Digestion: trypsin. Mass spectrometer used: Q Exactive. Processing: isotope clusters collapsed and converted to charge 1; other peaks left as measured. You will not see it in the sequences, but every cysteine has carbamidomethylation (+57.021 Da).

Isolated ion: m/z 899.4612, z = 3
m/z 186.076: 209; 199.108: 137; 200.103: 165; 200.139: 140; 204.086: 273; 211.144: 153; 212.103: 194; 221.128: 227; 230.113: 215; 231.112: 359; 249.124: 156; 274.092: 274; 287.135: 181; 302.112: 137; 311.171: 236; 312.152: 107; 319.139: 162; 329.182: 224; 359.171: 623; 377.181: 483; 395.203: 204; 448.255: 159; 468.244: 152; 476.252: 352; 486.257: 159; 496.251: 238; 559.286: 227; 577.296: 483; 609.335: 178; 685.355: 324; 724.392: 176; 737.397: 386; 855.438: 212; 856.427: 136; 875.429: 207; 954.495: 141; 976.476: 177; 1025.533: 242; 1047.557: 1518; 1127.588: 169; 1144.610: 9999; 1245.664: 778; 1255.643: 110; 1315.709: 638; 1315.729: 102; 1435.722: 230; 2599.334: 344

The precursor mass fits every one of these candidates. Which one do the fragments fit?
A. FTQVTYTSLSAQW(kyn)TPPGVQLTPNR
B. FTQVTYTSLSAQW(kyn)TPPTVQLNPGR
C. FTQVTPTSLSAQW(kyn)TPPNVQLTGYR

FTQVTPTSLSAQW(kyn)TPPNVQLTGYR (C).

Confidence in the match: strong
Assignments: 1144.610: y10, 1047.557: y9, 1245.664: y11, 359.171: b3-H2O, 577.296: b5, 377.181: b3, 737.397: y6, 231.112: b2-H2O, 476.252: b4, 496.251: y4, 311.171: internal PNV, 1435.722: y12, 221.128: a2, 559.286: b5-H2O, 329.182: internal TQV, 230.113: internal TQ, 395.203: y3, 212.103: internal PN, 287.135: internal SAQ, 609.335: y5, 1127.588: y10-NH3, 200.103: internal AQ, 319.139: internal QW(kyn), 448.255: a4, 486.257: internal PTSLS, 249.124: b2, 199.108: internal TP